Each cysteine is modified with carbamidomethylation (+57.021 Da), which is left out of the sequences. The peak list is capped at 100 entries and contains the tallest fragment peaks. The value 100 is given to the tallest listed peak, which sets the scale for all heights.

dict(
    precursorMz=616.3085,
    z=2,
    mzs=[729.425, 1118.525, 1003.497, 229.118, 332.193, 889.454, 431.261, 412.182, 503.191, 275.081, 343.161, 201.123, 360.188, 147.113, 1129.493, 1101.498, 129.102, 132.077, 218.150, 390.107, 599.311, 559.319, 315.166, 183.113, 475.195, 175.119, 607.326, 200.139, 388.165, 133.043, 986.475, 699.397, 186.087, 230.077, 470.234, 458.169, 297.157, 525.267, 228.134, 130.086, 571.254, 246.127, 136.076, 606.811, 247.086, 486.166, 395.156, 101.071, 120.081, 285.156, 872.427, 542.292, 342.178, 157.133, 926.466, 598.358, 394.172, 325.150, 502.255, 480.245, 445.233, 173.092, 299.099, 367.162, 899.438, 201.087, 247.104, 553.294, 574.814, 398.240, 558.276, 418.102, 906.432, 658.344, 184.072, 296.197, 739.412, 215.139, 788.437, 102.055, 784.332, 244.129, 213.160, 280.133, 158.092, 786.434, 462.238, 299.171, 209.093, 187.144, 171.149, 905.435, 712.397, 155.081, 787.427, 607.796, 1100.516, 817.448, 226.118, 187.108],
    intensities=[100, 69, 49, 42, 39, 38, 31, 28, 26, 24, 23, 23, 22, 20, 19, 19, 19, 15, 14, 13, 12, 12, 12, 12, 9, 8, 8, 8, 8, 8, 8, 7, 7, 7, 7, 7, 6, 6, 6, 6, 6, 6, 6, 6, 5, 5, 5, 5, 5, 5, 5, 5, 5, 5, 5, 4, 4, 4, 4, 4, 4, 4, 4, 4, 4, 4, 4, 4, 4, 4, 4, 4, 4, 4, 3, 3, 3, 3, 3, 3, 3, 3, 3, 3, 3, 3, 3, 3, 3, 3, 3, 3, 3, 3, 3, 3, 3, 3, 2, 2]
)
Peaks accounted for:
y1: 147.113
y2: 218.150
y3: 332.193
y4: 431.261
y5: 559.319
y7: 729.425
y8: 889.454
y8++: 445.233
y9: 1003.497
y9++: 502.255
y10: 1118.525
b2: 229.118
b3: 343.161
b4: 503.191
y1-H2O: 129.102
y1-NH3: 130.086
y2-H2O: 200.139
y5-NH3: 542.292
y6-NH3: 599.311
y7-NH3: 712.397
y8-NH3: 872.427
y9-NH3: 986.475
y10-H2O: 1100.516
y10-NH3: 1101.498
b3-H2O: 325.150
b4-NH3: 486.166
b7-NH3: 784.332
a2: 201.123
a3: 315.166
a4: 475.195
precursor-NH3++: 607.796
int(GQ-CO): 158.092
int(GQ): 186.087
int(QV): 228.134
int(DN): 230.077
int(NC-CO): 247.086
int(NC): 275.081
int(GQV): 285.156
int(LGQ): 299.171
int(QVN): 342.178
int(NCL): 388.165
int(DNC): 390.107
int(LGQV): 398.240
imm(Q): 101.071
imm(C(cam)): 133.043
First choice: IDNCLGQVNAK, low, 60%; alternatively IDNCIGQVNAK, low, 40%
The I/L forms fit the peaks equally well.

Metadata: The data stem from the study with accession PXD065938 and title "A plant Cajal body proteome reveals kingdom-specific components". The sample was sourced from Nicotiana benthamiana. Sample details: material: leaf nuclear fractions and isolated Cajal bodies; extract: fluorescence-activated sorted nuclei and particles, crosslink reversed; method: label-free, Orbitrap Exploris 480, top20 HCD; pooled peak list. Proteins were digested with trypsin. Fragment peaks have been charge-reduced to 1+ wherever their charge could be determined.